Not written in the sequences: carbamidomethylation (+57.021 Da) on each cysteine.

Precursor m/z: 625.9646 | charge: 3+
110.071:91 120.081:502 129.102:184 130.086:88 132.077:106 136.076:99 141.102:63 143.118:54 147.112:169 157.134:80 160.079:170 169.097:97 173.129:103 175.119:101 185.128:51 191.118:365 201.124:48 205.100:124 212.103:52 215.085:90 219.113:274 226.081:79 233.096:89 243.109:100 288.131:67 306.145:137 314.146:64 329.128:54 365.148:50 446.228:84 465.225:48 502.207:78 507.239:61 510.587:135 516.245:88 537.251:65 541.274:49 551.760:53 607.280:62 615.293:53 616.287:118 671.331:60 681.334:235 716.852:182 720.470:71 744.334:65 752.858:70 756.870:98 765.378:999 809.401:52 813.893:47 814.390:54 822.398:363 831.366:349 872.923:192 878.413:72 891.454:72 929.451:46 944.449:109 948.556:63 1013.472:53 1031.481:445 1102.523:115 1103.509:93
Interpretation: MTNPAIQNDFSYYRR 0.99
Formula: C82H122N24O25S | Calculated monoisotopic mass: 1874.8734 Da | Precursor error: -0.7 ppm | Intensity explained: 48% | Cleavages seen: 7 of 14 | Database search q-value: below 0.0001 | Neutral mass: 1874.872 Da
Assignments: F immonium (120.081) | Y immonium (136.076) | internal PA-CO (141.102) | internal AI-CO (157.134) | internal PA (169.097) | y1 (175.119) | internal AI (185.128) | a2 (205.100) | internal NP (212.103) | b2-H2O (215.085) | b2 (233.096) | internal QN (243.109) | b3-H2O (329.128) | y6++ (446.228) | y12+++ (510.587) | y8-H2O++ (551.760) | y10++ (681.334) | y11++ (716.852) | y12-NH3++ (756.870) | y12++ (765.378) | y13-NH3++ (813.893) | y13-NH3++ iso1 (814.390) | y13++ (822.398) | y14++ (872.923) | y6 (891.454)

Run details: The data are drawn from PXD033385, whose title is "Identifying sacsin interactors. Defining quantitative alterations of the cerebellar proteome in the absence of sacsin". Species in the dataset: Homo sapiens and Mus musculus. Sample conditions: strain: C57BL/6; material: cerebellum; genotype: wild type; extract: whole tissue lysate (8 M urea); method: Orbitrap Exploris 480. Proteins were subjected to digestion with trypsin. Dissociation method: HCD.